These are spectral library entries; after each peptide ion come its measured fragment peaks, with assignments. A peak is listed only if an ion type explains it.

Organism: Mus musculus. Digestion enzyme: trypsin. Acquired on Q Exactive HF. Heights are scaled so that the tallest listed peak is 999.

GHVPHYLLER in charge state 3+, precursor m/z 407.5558
m/z=136.08, i=999, ion=Y immonium
m/z=110.07, i=728, ion=H immonium
m/z=195.09, i=709, ion=b2
m/z=530.33, i=648, ion=y4
m/z=693.39, i=588, ion=y5
m/z=417.25, i=468, ion=y3
m/z=175.12, i=413, ion=y1
m/z=415.73, i=374, ion=y6(2+)
m/z=294.16, i=350, ion=b3
m/z=264.64, i=332, ion=b5(2+)
m/z=167.09, i=310, ion=a2
m/z=464.26, i=257, ion=y7(2+)
m/z=235.12, i=249, ion=internal-PH
m/z=528.27, i=233, ion=b5
m/z=207.12, i=189, ion=internal-PH-CO
m/z=249.16, i=127, ion=internal-YL-CO
m/z=388.55, i=118, ion=y9(3+)
m/z=830.45, i=103, ion=y6
m/z=237.13, i=91, ion=internal-HV
m/z=346.17, i=86, ion=b6(2+)
m/z=304.16, i=81, ion=y2
m/z=112.09, i=68, ion=R-NH3 immonium
m/z=277.15, i=63, ion=internal-YL
Assignment confidence: almost certain

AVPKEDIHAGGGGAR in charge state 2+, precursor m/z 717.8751
m/z=632.82, i=999, ion=y13(2+)
m/z=682.34, i=113, ion=y8
m/z=1039.49, i=106, ion=y11
m/z=226.15, i=106, ion=internal-PK
m/z=1264.64, i=80, ion=y13
m/z=545.28, i=80, ion=y7
m/z=910.45, i=74, ion=y10
m/z=143.12, i=69, ion=a2
m/z=584.30, i=66, ion=y12(2+)
m/z=795.42, i=59, ion=y9
m/z=623.82, i=53, ion=y13-H2O(2+)
m/z=474.24, i=51, ion=y6
m/z=470.22, i=42, ion=internal-PKED
m/z=355.20, i=38, ion=internal-PKE
m/z=583.31, i=36, ion=internal-PKEDI
m/z=720.36, i=34, ion=internal-PKEDIH
m/z=1167.58, i=31, ion=y12
m/z=520.25, i=30, ion=y11(2+)
m/z=171.11, i=29, ion=b2
m/z=175.12, i=14, ion=y1
Assignment confidence: almost certain

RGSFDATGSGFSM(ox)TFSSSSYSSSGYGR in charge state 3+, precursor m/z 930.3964
m/z=1224.51, i=999, ion=y12
m/z=120.08, i=743, ion=F immonium
m/z=713.32, i=613, ion=y7
m/z=1137.48, i=541, ion=y11
m/z=1083.48, i=540, ion=b11
m/z=1050.45, i=462, ion=y10
m/z=876.39, i=444, ion=y8
m/z=963.42, i=411, ion=y9
m/z=626.29, i=275, ion=y6
m/z=735.34, i=275, ion=b7
m/z=1170.52, i=266, ion=b12
m/z=539.26, i=263, ion=y5
m/z=1371.57, i=237, ion=y13
m/z=232.14, i=213, ion=y2
m/z=936.41, i=205, ion=b10
m/z=879.39, i=195, ion=b9
m/z=452.22, i=183, ion=y4
m/z=792.36, i=167, ion=b8
m/z=563.26, i=166, ion=b5
m/z=1055.49, i=161, ion=a11
m/z=701.30, i=156, ion=b14-NH3(2+)
m/z=634.29, i=153, ion=b6
m/z=175.12, i=133, ion=y1
m/z=235.07, i=84, ion=internal-SM(ox)
m/z=700.80, i=81, ion=b14-H2O(2+)
m/z=1472.62, i=68, ion=y14
m/z=1418.60, i=67, ion=b14
m/z=576.75, i=67, ion=b12-H2O(2+)
m/z=1317.55, i=64, ion=b13
m/z=585.76, i=59, ion=b12(2+)
m/z=221.13, i=59, ion=internal-TF-CO
m/z=1400.59, i=55, ion=b14-H2O
m/z=1565.66, i=54, ion=b15
m/z=650.78, i=52, ion=b13-H2O(2+) 13C
m/z=249.12, i=52, ion=internal-TF
m/z=709.80, i=49, ion=b14(2+)
m/z=650.27, i=49, ion=b13-H2O(2+)
m/z=861.38, i=49, ion=b9-H2O
m/z=774.83, i=48, ion=b15-NH3(2+)
Assignment confidence: almost certain

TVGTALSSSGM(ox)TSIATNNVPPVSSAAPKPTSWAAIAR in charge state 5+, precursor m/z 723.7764
m/z=904.00, i=999, ion=y18(2+)
m/z=603.00, i=450, ion=y18(3+)
m/z=173.13, i=237, ion=a2
m/z=855.47, i=201, ion=y17(2+)
m/z=201.12, i=117, ion=b2
m/z=757.41, i=92, ion=y15(2+)
m/z=972.53, i=85, ion=y9
m/z=226.15, i=77, ion=internal-PK
m/z=1197.67, i=76, ion=y11
m/z=412.22, i=66, ion=b5-H2O
m/z=525.30, i=63, ion=b6-H2O
m/z=430.28, i=54, ion=y4
m/z=486.77, i=50, ion=y9(2+)
m/z=570.65, i=45, ion=y17(3+)
m/z=330.14, i=44, ion=internal-TNN
m/z=430.23, i=39, ion=b5
m/z=294.18, i=36, ion=internal-VPP
m/z=229.09, i=36, ion=internal-NN
m/z=159.09, i=33, ion=W immonium
m/z=216.10, i=33, ion=internal-TN
m/z=543.31, i=30, ion=b6
m/z=501.31, i=29, ion=y5
m/z=953.53, i=28, ion=y19(2+)
m/z=359.24, i=17, ion=y3
m/z=612.33, i=17, ion=b7-H2O
m/z=175.12, i=17, ion=y1
m/z=429.21, i=17, ion=internal-TNNV
m/z=599.34, i=16, ion=y11(2+)
m/z=381.21, i=16, ion=internal-PPVS
m/z=539.28, i=16, ion=internal-PPVSSA
m/z=713.89, i=15, ion=y14(2+)
m/z=807.44, i=15, ion=y16(2+) 13C
m/z=401.18, i=15, ion=internal-ATNN
m/z=246.16, i=13, ion=y2
m/z=634.86, i=12, ion=y12(2+)
m/z=284.16, i=12, ion=internal-PVS
m/z=343.20, i=12, ion=internal-GTAL
m/z=359.19, i=12, ion=b4
m/z=317.15, i=11, ion=internal-SSAA
m/z=806.94, i=11, ion=y16(2+)
m/z=875.47, i=11, ion=y8
m/z=1010.55, i=11, ion=y20(2+)
m/z=1178.53, i=11, ion=b13-H2O
m/z=1008.46, i=11, ion=b11
m/z=197.13, i=11, ion=internal-VP
Assignment confidence: almost certain

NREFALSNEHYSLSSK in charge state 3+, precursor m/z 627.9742
m/z=622.30, i=999, ion=precursor-NH3(3+)
m/z=110.07, i=825, ion=H immonium
m/z=129.10, i=680, ion=y1-H2O
m/z=618.30, i=587, ion=b5
m/z=684.36, i=574, ion=y6
m/z=1061.50, i=519, ion=b9
m/z=599.78, i=477, ion=b10(2+)
m/z=147.11, i=443, ion=y1
m/z=521.29, i=415, ion=y5
m/z=724.83, i=412, ion=b12(2+)
m/z=731.38, i=392, ion=b6
m/z=411.21, i=379, ion=y7(2+)
m/z=130.09, i=352, ion=y1-NH3
m/z=715.83, i=308, ion=b12-H2O(2+)
m/z=234.14, i=294, ion=y2
m/z=681.32, i=282, ion=b11(2+)
m/z=821.42, i=282, ion=y7
m/z=621.97, i=269, ion=precursor-H2O(3+)
m/z=321.18, i=269, ion=y3
m/z=932.45, i=227, ion=b8
m/z=815.88, i=217, ion=b14-H2O(2+)
m/z=818.42, i=206, ion=b7
m/z=547.26, i=190, ion=b4
m/z=120.08, i=104, ion=F immonium
m/z=772.37, i=104, ion=b13-H2O(2+)
m/z=576.27, i=102, ion=y10(2+)
m/z=102.06, i=80, ion=E immonium
m/z=309.65, i=77, ion=b5(2+)
m/z=466.73, i=76, ion=b8(2+)
m/z=824.90, i=74, ion=b14(2+)
m/z=366.20, i=71, ion=b6(2+)
m/z=216.13, i=69, ion=y2-H2O
m/z=591.27, i=67, ion=b10-NH3(2+)
m/z=590.31, i=62, ion=a5
m/z=136.08, i=61, ion=Y immonium
m/z=859.41, i=60, ion=b15-H2O(2+)
m/z=271.15, i=56, ion=b2
m/z=267.11, i=56, ion=internal-EH
m/z=201.12, i=52, ion=internal-LS
Assignment confidence: almost certain